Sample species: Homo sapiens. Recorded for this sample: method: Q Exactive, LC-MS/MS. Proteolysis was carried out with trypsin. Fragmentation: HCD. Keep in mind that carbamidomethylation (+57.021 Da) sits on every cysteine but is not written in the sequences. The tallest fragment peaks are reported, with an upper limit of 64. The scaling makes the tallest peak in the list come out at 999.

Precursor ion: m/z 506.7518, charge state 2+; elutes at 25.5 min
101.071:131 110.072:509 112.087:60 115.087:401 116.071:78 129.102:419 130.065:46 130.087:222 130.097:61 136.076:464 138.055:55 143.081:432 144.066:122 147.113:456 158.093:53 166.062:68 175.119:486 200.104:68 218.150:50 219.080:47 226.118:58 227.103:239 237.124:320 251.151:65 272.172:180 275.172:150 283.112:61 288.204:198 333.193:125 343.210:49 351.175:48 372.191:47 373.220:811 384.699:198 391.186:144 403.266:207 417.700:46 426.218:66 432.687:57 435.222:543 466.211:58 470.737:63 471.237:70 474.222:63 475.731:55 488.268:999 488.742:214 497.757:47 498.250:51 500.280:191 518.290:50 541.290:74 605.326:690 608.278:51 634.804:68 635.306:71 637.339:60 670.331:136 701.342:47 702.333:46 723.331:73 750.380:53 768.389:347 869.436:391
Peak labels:
m/z 147.113: y1 +K
m/z 218.150: y2 +A
m/z 275.172: y3 +G
m/z 403.266: y4 +K
m/z 518.290: y5 +D
m/z 605.326: y6 +S
m/z 768.389: y7 +Y
m/z 384.699: y7^2
m/z 869.436: y8 +T
m/z 435.222: y8^2
m/z 144.066: b1 +(+42.01)-T
m/z 129.102: y1-18
m/z 130.087: y1-17
m/z 500.280: y5-18
m/z 750.380: y7-18
m/z 426.218: y8-18^2
m/z 227.103: b2-18
m/z 116.071: a1
m/z 372.191: int. DKGA
m/z 136.076: imm. Y
Rank 1: (+42.01)-TTYSDKGAK
Estimated confidence: 99%
PTMs: acetylation on the N-terminus; Theoretical neutral mass: 1011.4873 Da; Share of listed intensity explained: 42%; Protein match: 4-hydroxyphenylpyruvate dioxygenase (HPD, P32754); Organism: Homo sapiens; Order not shown by the fragments: none